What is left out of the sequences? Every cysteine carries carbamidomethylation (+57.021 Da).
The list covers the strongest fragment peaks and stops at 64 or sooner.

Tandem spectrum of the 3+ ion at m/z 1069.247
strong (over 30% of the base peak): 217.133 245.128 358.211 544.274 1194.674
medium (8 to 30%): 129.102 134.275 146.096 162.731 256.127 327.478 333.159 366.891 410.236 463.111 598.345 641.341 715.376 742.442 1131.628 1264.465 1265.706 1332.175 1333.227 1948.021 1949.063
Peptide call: [Delta:H(2)C(2)]-AFLADPSAFVAAAPVAAATTAAPAAAAAPAKVEAK 0.35
Precursor neutral mass: 3204.719 Da
Fragment matches:
- y7, 742.442
- y13, 1194.674
- y14, 1265.706
- b2, 245.128
- b3, 358.211
- b5, 544.274
- y1-H2O, 129.102
- a2, 217.133
- internal-PSA, 256.127
- internal-PVAAA, 410.236

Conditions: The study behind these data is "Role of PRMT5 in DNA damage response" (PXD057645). Sampled organism(s): Homo sapiens. Enzymatic digestion was performed using trypsin. Acquisition: HCD on Orbitrap Exploris 240.